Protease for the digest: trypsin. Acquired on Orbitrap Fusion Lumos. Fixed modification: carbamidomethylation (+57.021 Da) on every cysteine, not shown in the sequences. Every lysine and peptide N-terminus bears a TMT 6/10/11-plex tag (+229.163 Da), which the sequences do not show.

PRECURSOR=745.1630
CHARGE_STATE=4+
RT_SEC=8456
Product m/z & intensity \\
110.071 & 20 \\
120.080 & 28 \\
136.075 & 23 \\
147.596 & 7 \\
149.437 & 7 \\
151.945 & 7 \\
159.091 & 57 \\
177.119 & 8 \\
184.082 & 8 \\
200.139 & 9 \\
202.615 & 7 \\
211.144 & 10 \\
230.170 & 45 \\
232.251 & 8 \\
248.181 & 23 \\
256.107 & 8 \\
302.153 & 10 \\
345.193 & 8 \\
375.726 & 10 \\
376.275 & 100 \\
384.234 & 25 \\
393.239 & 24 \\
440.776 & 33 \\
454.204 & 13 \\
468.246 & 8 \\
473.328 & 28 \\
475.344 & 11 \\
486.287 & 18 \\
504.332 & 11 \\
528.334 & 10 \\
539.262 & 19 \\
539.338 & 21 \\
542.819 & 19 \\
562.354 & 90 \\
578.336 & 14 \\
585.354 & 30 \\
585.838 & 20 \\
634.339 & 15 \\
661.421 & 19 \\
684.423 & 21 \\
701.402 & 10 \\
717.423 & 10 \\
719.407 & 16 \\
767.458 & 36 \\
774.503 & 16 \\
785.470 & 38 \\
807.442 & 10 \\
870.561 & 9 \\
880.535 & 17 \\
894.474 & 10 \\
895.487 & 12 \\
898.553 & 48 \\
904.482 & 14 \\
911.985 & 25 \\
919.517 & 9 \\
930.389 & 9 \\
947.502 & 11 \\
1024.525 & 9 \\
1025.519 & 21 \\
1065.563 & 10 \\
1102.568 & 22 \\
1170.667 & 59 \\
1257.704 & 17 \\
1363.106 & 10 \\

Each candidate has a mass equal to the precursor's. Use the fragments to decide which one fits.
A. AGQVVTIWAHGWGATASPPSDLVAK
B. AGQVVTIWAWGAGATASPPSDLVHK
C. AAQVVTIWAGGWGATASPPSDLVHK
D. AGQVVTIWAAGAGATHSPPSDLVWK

D, i.e. AGQVVTIWAAGAGATHSPPSDLVWK.

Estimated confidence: 99%
Marked peaks: 376.275 is y1 | 562.354 is y2 | 661.421 is y3 | 774.503 is y4 | 1170.667 is y8 | 585.838 is y8++ | 1257.704 is y9 | 911.985 is y16++ | 947.502 is y17++ | 486.287 is b3 | 585.354 is b4 | 684.423 is b5 | 785.470 is b6 | 898.553 is b7 | 904.482 is b17++ | 1102.568 is b21++ | 767.458 is b6-H2O | 880.535 is b7-H2O | 895.487 is b17-H2O++ | 870.561 is a7 | 110.071 is Imm-H | 159.091 is Imm-W | 230.170 is tag ion